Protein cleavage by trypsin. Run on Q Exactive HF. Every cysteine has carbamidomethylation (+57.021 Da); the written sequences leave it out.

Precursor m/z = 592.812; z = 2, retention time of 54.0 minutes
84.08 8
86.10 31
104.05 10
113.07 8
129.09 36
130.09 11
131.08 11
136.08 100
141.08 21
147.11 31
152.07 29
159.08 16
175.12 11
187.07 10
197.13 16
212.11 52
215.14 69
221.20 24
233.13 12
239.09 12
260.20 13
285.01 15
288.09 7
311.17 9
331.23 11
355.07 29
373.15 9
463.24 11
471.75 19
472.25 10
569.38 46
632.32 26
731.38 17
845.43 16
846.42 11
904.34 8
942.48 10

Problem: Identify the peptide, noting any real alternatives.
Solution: EIPNVGEDALK, probability 99%

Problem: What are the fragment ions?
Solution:
mz,ion
215.14,a(2)
86.10,imm(L/I)
147.11,y(1)
632.32,y(6)
471.75,y(9)++
845.43,y(8)
260.20,y(2)
463.24,y(9)-NH3++
130.09,y(1)-NH3
331.23,y(3)
942.48,y(9)
311.17,PNV internal
84.08,imm(K-NH3)

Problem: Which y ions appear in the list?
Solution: y1, y2, y3, y6, y8 and y9.

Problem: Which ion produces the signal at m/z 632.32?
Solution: Assignment for m/z 632.32: y(6), i.e. the last 6 residues (GEDALK), charge 1+.

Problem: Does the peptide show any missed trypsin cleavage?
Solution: Zero.